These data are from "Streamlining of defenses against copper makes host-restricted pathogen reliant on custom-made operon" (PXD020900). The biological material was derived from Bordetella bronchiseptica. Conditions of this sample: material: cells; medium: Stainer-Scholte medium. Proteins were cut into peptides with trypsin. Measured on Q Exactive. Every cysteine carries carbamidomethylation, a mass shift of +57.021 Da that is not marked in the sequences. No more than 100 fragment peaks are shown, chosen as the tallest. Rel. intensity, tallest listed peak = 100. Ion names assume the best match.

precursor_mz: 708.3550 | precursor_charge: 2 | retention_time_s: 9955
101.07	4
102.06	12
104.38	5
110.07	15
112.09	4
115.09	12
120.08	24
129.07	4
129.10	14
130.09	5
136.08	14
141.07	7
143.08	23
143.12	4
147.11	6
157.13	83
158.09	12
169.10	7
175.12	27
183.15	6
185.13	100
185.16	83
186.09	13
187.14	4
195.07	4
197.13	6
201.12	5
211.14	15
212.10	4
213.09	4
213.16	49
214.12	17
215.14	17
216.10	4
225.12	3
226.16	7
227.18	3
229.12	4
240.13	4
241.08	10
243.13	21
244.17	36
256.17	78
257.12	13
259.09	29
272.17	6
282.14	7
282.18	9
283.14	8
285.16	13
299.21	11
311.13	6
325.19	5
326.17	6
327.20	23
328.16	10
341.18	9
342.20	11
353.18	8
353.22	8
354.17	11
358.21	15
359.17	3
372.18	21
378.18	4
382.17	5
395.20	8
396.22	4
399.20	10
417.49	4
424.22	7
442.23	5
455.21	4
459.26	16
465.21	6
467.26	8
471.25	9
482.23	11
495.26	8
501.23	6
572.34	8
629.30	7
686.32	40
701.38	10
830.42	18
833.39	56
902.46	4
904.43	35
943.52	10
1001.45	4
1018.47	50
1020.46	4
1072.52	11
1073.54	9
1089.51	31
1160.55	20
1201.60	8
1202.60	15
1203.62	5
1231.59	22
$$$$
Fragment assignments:
y1: 175.12
y3: 395.20
y4: 482.23
y5: 629.30
y6: 686.32
y7: 833.39
y8: 904.43
y9: 1018.47
y10: 1089.51
y11: 1160.55
y12: 1231.59
b2: 185.13
b3: 256.17
b4: 327.20
y1-NH3: 158.09
y3-NH3: 378.18
y4-NH3: 465.21
y9-NH3: 1001.45
y9-NH3 2+: 501.23
b6-NH3: 495.26
a2: 157.13
a4: 299.21
internal AA-CO: 115.09
internal AA: 143.08
internal AN: 186.09
internal AAA: 214.12
internal AAN: 257.12
internal AAAN: 328.16
immonium R-NH3: 112.09
immonium F: 120.08
immonium Y: 136.08
Interpretation: ALAAANAFGFSGYR
Estimated probability: 0.99
Modifications: none
Formula: C65H94N18O18
Monoisotopic mass: 1414.6993 Da
Bond coverage: 11 of 13
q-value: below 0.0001
Precursor neutral mass: 1414.695 Da
Residues whose order the peaks leave open: A1-L2, G12-Y13